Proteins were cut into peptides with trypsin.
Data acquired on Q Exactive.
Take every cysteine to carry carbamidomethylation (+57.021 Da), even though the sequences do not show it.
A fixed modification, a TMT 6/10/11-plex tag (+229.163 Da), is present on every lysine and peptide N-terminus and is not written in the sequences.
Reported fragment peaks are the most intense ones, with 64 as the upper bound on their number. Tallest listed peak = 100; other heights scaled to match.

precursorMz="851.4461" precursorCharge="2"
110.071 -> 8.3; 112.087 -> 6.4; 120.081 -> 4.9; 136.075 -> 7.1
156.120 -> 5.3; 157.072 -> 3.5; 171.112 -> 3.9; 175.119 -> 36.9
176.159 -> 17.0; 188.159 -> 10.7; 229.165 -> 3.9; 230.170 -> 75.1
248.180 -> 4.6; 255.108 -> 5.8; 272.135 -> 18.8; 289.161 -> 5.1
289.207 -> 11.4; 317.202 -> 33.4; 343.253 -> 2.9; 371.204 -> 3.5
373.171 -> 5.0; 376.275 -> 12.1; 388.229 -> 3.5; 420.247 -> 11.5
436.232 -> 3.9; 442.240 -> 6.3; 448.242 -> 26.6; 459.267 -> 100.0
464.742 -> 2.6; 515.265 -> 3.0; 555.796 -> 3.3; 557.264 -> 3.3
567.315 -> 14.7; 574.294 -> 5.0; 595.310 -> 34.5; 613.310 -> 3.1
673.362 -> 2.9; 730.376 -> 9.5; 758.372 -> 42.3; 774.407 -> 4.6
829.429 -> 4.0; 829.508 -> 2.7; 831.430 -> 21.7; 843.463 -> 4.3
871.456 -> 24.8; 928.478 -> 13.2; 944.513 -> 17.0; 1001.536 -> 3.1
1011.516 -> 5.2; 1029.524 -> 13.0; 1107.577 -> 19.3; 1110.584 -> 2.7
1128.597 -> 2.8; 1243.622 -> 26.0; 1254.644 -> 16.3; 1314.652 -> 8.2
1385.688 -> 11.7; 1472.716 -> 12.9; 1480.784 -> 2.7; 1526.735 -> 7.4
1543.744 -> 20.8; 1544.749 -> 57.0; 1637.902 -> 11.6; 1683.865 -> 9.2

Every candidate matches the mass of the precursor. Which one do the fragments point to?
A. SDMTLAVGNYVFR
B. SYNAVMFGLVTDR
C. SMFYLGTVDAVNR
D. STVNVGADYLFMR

Answer: C

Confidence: near certain
Peaks accounted for: 112.087 imm. R-17 | 120.081 imm. F | 136.075 imm. Y | 171.112 internal-LG | 175.119 y1 | 230.170 intact tag | 272.135 y2-17 | 289.161 y2 | 289.207 a1 | 317.202 b1 | 371.204 y3-17 | 373.171 internal-GTVD | 388.229 y3 | 420.247 a2 | 442.240 y4-17 | 448.242 b2 | 459.267 y4 | 557.264 y5-17 | 567.315 a3 | 574.294 y5 | 595.310 b3 | 673.362 y6 | 730.376 a4 | 758.372 b4 | 774.407 y7 | 831.430 y8 | 843.463 a5 | 871.456 b5 | 928.478 b6 | 944.513 y9 | 1001.536 a7 | 1011.516 b7-18 | 1029.524 b7 | 1107.577 y10 | 1110.584 b8-18 | 1128.597 b8 | 1243.622 b9 | 1254.644 y11 | 1314.652 b10 | 1385.688 y12